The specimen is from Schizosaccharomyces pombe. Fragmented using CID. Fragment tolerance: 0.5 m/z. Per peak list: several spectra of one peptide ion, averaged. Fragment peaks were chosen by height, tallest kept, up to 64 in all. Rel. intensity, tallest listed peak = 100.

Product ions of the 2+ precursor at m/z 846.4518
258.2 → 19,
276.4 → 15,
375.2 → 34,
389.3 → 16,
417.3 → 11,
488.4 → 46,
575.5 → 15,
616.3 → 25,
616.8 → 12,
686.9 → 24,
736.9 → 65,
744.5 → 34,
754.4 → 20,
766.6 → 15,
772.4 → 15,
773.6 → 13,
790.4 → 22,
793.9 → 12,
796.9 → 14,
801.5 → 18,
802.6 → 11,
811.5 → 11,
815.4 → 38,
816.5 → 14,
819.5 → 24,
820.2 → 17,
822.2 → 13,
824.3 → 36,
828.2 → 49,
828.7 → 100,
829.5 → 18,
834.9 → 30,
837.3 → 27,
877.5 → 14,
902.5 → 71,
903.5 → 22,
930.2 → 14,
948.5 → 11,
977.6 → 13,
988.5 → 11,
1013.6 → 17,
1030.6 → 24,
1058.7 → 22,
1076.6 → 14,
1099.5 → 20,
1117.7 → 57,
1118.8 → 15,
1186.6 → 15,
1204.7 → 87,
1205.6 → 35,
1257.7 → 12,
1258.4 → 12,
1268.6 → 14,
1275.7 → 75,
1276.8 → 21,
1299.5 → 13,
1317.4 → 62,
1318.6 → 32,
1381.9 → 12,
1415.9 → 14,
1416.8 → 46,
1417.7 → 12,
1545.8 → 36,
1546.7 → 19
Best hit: FGLVASSQSAQQIVEK
How sure: 99%
Modified residues: none
Monoisotopic mass: 1690.8890 Da
Intensity explained: 55%
Cleavages seen: 12 of 15
Species: Schizosaccharomyces pombe
Fragment assignments: 1204.7 (y11+), 1275.7 (y12+), 902.5 (y8+), 1117.7 (y10+), 488.4 (y4+), 1416.8 (b14+), 815.4 (y7+), 1545.8 (b15+), 1205.6 (y11+ iso1), 375.2 (y3+), 744.5 (y6+), 837.3 (prec-H2O++), 616.3 (y5+), 1030.6 (y9+), 903.5 (y8+ iso1), 790.4 (b8+), 1276.8 (y12+ iso1), 258.2 (y2-H2O+), 1546.7 (b15+ iso1), 1013.6 (y9-NH3+), 389.3 (a4+), 772.4 (b8-H2O+), 575.5 (b6+), 1186.6 (b12-H2O+), 1118.8 (y10+ iso1), 877.5 (b9+), 1076.6 (b11+), 816.5 (y7+ iso1), 1417.7 (b14+ iso1), 1257.7 (y12-H2O+), 948.5 (b10+), 417.3 (b4+)